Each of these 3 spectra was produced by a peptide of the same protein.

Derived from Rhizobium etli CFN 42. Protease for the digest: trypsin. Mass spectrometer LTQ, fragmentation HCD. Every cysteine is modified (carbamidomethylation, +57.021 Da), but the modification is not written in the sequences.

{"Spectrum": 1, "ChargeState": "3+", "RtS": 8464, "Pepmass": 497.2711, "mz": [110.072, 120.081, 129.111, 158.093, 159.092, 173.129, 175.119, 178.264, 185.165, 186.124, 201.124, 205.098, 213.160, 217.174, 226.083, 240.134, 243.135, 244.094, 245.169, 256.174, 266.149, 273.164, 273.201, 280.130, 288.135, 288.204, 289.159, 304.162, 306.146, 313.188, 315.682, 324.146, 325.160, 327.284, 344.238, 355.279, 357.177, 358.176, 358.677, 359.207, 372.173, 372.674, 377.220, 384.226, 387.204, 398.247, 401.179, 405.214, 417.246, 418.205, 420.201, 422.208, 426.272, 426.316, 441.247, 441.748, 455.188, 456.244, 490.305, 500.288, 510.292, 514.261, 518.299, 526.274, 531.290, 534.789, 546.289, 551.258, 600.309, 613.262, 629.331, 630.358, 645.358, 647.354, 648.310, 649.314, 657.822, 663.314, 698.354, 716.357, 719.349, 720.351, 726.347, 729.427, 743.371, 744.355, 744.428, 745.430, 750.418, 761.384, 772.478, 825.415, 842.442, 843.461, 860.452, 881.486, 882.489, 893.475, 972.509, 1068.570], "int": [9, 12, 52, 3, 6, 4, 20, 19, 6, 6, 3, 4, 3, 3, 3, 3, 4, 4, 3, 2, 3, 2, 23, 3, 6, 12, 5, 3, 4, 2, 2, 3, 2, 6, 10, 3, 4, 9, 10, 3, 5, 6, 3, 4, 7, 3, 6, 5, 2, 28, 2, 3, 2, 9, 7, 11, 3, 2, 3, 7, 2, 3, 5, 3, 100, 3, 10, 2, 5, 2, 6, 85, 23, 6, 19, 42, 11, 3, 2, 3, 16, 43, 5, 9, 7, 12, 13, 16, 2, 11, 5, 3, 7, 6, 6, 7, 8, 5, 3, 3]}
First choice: FGTVLENVVLNER (prob. 99%)
Fragment annotation:
immonium F: 120.081
y1-NH3+: 158.093
internal TV-CO: 173.129
y1+: 175.119
internal VL-CO: 185.165
internal TV: 201.124
b2+: 205.098
internal VL: 213.160
internal EN-H2O: 226.083
internal LE: 243.135
internal EN: 244.094
y4++: 266.149
b3-H2O+: 288.135
y2+: 304.162
b3+: 306.146
internal NVV: 313.188
y5++: 315.682
internal LEN: 357.177
a4+: 377.220
b4-H2O+: 387.204
y3-NH3+: 401.179
b4+: 405.214
y3+: 418.205
internal NVVL: 426.272
internal VLEN: 456.244
a5+: 490.305
b5-H2O+: 500.288
y4-NH3+: 514.261
b5+: 518.299
y4+: 531.290
y9-NH3++: 534.789
b6-H2O+: 629.331
y5+: 630.358
y6+: 729.427
b7-H2O+: 743.371
b7-NH3+: 744.355
b7+: 761.384
b8-H2O+: 842.442
b8+: 860.452
y8+: 972.509
y9-NH3+: 1068.570

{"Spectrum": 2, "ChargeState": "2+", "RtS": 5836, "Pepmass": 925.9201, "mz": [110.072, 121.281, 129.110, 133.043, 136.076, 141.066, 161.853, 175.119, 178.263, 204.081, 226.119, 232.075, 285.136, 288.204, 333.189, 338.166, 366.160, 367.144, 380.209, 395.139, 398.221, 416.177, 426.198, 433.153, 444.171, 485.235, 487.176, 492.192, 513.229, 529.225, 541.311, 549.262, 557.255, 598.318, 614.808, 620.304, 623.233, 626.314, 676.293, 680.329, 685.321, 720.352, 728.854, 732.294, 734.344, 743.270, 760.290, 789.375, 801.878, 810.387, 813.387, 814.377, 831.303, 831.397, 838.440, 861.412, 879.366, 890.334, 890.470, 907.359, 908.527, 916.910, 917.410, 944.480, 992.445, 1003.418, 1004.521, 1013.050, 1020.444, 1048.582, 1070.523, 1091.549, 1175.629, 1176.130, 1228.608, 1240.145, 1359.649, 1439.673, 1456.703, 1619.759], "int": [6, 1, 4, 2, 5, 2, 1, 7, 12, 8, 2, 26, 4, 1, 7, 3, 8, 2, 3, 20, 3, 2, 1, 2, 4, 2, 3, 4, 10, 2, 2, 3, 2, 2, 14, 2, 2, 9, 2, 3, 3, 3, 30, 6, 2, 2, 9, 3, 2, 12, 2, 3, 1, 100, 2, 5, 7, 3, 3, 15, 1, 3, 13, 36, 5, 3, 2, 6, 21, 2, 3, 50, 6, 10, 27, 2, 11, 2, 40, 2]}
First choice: CAYPMHFIPNASETGR (prob. 99%)
Fragment annotation:
immonium H: 110.072
a1+: 133.043
immonium Y: 136.076
y1+: 175.119
a2+: 204.081
b2+: 232.075
internal HF: 285.136
y3+: 333.189
internal PMH: 366.160
a3+: 367.144
b3+: 395.139
internal HFI: 398.221
internal MHF: 416.177
b4+: 492.192
internal PMHF: 513.229
internal YPMH: 529.225
y5+: 549.262
y11++: 614.808
y6+: 620.304
b5+: 623.233
internal PMHFI: 626.314
y12++: 680.329
y13++: 728.854
a6+: 732.294
y7+: 734.344
b6+: 760.290
y14-NH3++: 801.878
y14++: 810.387
y8-H2O+: 813.387
y8-NH3+: 814.377
y8+: 831.397
a7+: 879.366
b7+: 907.359
precursor-H2O++: 916.910
precursor-NH3++: 917.410
y9+: 944.480
a8+: 992.445
b8+: 1020.444
y10+: 1091.549
y11+: 1228.608
y12+: 1359.649
y13-NH3+: 1439.673
y13+: 1456.703
y14+: 1619.759

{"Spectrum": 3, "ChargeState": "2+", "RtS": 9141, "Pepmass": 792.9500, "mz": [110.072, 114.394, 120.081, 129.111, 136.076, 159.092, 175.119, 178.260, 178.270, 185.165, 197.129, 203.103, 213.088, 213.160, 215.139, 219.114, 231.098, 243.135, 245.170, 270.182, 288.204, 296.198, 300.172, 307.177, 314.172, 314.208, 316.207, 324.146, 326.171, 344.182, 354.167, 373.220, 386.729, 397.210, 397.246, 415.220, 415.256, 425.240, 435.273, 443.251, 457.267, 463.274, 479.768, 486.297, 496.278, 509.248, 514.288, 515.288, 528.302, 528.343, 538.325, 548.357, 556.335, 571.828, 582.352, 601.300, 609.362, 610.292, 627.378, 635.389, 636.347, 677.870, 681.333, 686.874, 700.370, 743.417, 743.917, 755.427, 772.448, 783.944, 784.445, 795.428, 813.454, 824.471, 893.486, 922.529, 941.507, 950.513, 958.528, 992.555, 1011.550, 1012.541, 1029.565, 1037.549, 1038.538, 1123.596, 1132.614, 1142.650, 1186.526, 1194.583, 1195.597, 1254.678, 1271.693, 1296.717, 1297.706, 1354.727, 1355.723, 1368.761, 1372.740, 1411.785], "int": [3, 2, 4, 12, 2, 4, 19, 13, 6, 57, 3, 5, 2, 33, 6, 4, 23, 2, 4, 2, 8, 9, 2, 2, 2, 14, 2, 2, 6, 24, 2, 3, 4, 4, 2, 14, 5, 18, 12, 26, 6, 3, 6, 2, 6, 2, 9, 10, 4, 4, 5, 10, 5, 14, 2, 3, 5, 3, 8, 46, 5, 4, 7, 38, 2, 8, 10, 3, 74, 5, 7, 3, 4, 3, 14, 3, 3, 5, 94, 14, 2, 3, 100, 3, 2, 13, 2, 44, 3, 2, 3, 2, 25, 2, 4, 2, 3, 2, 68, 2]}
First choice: VITELAWHSLFIR (prob. 99%)
Fragment annotation:
immonium H: 110.072
immonium F: 120.081
immonium W: 159.092
y1+: 175.119
a2+: 185.165
internal IT-H2O: 197.129
internal TE-CO: 203.103
internal TE-H2O: 213.088
b2+: 213.160
internal IT: 215.139
internal TE: 231.098
internal EL: 243.135
y2+: 288.204
b3-H2O+: 296.198
internal ELA: 314.172
b3+: 314.208
internal WH: 324.146
internal ITE-H2O: 326.171
internal ITE: 344.182
y6++: 386.729
internal TELA: 415.220
a4+: 415.256
b4-H2O+: 425.240
y3+: 435.273
b4+: 443.251
internal ITEL: 457.267
y7++: 479.768
y8++: 515.288
a5+: 528.343
b5-H2O+: 538.325
y4+: 548.357
b5+: 556.335
y9++: 571.828
b6-H2O+: 609.362
b6+: 627.378
y5+: 635.389
y10++: 636.347
y11-H2O++: 677.870
y11++: 686.874
y12++: 743.417
y12++ 13C: 743.917
y6-NH3+: 755.427
y6+: 772.448
precursor-H2O++: 783.944
precursor-H2O++ 13C: 784.445
b7+: 813.454
y7-NH3+: 941.507
b8+: 950.513
y7+: 958.528
y8-H2O+: 1011.550
y8-NH3+: 1012.541
y8+: 1029.565
b9+: 1037.549
b10-H2O+: 1132.614
y9+: 1142.650
y10-NH3+: 1254.678
y10+: 1271.693
b11+: 1297.706
y11-H2O+: 1354.727
y11-NH3+: 1355.723
y11+: 1372.740

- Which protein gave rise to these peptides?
  Phosphoenolpyruvate carboxykinase (ATP) (pckA, Q2KE66).

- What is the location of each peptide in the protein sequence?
  VITELAWHSLFIR (126-138), FGTVLENVVLNER (295-307), CAYPMHFIPNASETGR (323-338).

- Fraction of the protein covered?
  8% of the sequence (42 out of 536 residues).